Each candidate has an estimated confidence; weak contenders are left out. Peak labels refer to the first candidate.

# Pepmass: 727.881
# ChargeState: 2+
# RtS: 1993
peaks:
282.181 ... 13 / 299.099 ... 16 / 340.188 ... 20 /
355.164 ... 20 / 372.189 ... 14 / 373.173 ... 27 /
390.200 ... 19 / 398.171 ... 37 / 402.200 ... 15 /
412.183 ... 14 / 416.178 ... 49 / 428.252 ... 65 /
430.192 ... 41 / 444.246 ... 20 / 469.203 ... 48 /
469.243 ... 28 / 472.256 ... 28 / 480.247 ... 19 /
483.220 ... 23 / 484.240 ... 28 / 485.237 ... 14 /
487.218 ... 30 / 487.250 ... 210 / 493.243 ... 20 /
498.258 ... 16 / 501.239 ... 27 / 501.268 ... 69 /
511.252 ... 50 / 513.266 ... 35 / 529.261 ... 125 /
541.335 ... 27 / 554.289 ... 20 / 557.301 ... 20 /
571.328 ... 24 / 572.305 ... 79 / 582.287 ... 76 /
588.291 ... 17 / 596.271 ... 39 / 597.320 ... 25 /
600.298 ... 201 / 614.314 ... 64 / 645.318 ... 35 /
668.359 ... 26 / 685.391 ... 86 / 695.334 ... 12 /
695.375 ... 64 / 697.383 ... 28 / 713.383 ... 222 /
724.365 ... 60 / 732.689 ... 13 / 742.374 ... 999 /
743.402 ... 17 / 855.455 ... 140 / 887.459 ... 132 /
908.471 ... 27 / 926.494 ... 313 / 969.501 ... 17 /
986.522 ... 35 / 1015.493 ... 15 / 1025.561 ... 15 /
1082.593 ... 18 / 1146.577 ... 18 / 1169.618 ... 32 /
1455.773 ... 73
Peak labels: 390.200 (y3), 487.250 (y4), 588.291 (y5), 645.318 (y6), 742.374 (y7), 855.455 (y8), 926.494 (y9), 1025.561 (y10), 1082.593 (y11), 1169.618 (y12), 373.173 (b4), 430.192 (b5), 529.261 (b6), 600.298 (b7), 713.383 (b8), 372.189 (y3-H2O), 469.243 (y4-H2O), 724.365 (y7-H2O), 355.164 (b4-H2O), 412.183 (b5-H2O), 511.252 (b6-H2O), 582.287 (b7-H2O), 695.375 (b8-H2O), 402.200 (a5), 501.268 (a6), 572.305 (a7), 685.391 (a8), 282.181 (AIP internal), 596.271 (PGTPNE internal)
Candidate: GDLSGVAIPGTPNEK
Confidence in the match: 99%
Also possible: nothing close
Backbone bonds with an ion: 10 of 14
Protein: HerA helicase-related ATPase (CCNA_00088, A0A0H3C2P9)
Residues: 65-79
Organism: Caulobacter vibrioides
Observed mass: 1453.747 Da

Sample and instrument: Organism of origin: Caulobacter vibrioides NA1000. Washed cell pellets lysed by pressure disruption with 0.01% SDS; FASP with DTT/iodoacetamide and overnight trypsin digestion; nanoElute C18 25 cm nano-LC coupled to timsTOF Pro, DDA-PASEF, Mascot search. Protease for the digest: trypsin. Source instrument: timsTOF Pro.